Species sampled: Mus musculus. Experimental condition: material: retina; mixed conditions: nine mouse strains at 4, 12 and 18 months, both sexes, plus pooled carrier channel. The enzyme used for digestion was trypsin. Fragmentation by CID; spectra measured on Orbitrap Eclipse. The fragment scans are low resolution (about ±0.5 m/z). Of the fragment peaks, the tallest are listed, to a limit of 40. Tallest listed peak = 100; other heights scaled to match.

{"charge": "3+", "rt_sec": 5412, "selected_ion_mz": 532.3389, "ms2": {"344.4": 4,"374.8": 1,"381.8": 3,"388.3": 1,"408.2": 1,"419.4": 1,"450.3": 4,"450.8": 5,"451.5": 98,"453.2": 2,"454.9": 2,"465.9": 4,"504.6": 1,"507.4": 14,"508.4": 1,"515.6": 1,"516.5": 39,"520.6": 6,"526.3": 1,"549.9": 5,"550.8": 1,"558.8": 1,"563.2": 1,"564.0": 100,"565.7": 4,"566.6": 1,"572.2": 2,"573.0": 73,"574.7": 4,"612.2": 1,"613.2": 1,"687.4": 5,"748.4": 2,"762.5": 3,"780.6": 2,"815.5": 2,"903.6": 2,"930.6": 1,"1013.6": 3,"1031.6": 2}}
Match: [TMTpro]-VLGLQDTIK[TMTpro] (confident, 99%)
Formula: C60[13C]14H129N13[15N]4O20 | Explained intensity: 86% | Bond coverage: 5 of 8 | Taxon: Mus musculus | Stretches of unproven order: V1-L4
Matched peaks: 344.4 is b4²⁺; 381.8 is y4-H2O²⁺; 451.5 is y1; 465.9 is b6²⁺; 507.4 is b7-H2O²⁺; 516.5 is b7²⁺; 564.0 is b8-H2O²⁺; 573.0 is b8²⁺; 687.4 is b4; 762.5 is y4-H2O; 815.5 is b5; 1013.6 is b7-H2O; 1031.6 is b7